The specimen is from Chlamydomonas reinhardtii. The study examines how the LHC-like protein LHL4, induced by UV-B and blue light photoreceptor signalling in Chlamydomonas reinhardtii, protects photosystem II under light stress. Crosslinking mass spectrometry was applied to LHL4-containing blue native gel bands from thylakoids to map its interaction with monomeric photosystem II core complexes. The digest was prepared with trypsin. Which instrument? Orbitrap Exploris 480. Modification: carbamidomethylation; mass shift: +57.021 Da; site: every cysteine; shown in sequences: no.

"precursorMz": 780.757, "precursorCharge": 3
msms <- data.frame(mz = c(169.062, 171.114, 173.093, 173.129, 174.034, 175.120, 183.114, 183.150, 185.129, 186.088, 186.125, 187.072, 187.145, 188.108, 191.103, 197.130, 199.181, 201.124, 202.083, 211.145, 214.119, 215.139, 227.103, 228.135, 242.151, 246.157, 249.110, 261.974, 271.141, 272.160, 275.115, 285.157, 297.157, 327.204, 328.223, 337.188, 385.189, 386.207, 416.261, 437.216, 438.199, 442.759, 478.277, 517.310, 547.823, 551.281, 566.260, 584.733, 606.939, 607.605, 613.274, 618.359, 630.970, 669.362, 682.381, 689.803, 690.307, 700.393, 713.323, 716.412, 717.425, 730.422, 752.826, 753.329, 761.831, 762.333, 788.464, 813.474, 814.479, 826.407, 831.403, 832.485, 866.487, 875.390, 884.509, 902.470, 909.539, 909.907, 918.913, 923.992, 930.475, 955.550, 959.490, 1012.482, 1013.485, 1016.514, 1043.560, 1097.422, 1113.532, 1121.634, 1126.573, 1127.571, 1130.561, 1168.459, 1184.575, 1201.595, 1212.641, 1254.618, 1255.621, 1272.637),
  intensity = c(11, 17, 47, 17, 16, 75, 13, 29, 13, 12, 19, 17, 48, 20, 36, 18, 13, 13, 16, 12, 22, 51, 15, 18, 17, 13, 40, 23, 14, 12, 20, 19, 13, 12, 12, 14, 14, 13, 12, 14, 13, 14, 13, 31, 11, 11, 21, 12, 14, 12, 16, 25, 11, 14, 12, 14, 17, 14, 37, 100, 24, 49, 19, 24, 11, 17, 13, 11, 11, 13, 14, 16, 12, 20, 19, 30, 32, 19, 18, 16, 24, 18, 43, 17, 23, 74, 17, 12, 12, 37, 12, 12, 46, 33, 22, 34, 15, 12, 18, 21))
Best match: TLLTEAALAALAANGGGDGGVTAVAR
Conf.: secure, 99%
Molecular formula: C99H170N30O35
Monoisotopic mass: 2339.2445 Da
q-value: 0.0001
From protein: Photolyase/cryptochrome alpha/beta domain-containing protein (CHLRE_13g586350v5, A0A2K3D0R8)
Matched peaks: {"175.120": "y1", "187.145": "a2", "197.130": "b2-18", "214.119": "int GGV", "215.139": "b2", "242.151": "int AVA", "246.157": "y2", "272.160": "int VTA", "327.204": "int AALA", "328.223": "b3", "416.261": "y4", "517.310": "y5", "682.381": "b7-18", "700.393": "b7", "730.422": "y8", "813.474": "b8", "814.479": "b8 13C", "884.509": "b9", "902.470": "y10", "955.550": "b10", "959.490": "y11", "1016.514": "y12", "1113.532": "y13-17", "1130.561": "y13", "1184.575": "y14-17", "1201.595": "y14", "1254.618": "y15-18", "1255.621": "y15-18 13C", "1272.637": "y15"}